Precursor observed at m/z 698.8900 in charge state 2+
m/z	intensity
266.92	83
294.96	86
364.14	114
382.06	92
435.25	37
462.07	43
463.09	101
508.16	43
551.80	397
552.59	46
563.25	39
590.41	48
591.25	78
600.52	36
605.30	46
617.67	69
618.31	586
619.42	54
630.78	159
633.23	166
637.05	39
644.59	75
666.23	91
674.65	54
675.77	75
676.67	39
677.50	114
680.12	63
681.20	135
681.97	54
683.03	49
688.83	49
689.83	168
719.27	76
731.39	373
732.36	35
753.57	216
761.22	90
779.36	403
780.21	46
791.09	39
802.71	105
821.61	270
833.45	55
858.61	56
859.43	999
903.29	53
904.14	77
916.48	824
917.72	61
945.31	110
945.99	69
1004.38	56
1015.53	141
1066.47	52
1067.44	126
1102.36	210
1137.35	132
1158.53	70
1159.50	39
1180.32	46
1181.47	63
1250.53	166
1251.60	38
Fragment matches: {"618.31": "y6", "731.39": "y7 +I", "859.43": "y8 +K", "916.48": "y9 +G", "1015.53": "y10 +V", "551.80": "y11^2+ +S", "633.23": "y12^2+ +Y", "294.96": "b2 +MY", "382.06": "b3 +S", "666.23": "b6 +VGK", "779.36": "b7 +I", "1137.35": "b11", "1250.53": "b12 +I", "364.14": "b3-H2O", "463.09": "b4-H2O", "761.22": "b7-H2O", "266.92": "a2", "689.83": "prec-H2O^2+", "619.42": "y6 isotope", "732.36": "y7 isotope", "780.21": "b7 isotope", "1251.60": "b12 isotope"}
Call: MYSVGKIPGGFIK
Reliability: 0.99
Modified residues: none
Molecular formula: C66H105N15O16S
Precursor mass error: +5.0 ppm
Bond coverage: 9 of 12
Taxon: Trichococcus patagoniensis

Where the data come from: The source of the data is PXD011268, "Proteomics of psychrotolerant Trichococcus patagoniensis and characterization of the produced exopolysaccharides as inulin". The sample originates from Trichococcus patagoniensis. Sample conditions: strain: DSM 18806T; material: cells; treatment: growth at 30 °C; extract: French press lysate, in-gel tryptic digest; fraction: gel slice a. Enzyme used for proteolysis: trypsin. Mass spectrometer LTQ Orbitrap, fragmentation CID. Fragment m/z values are accurate only to about 0.5.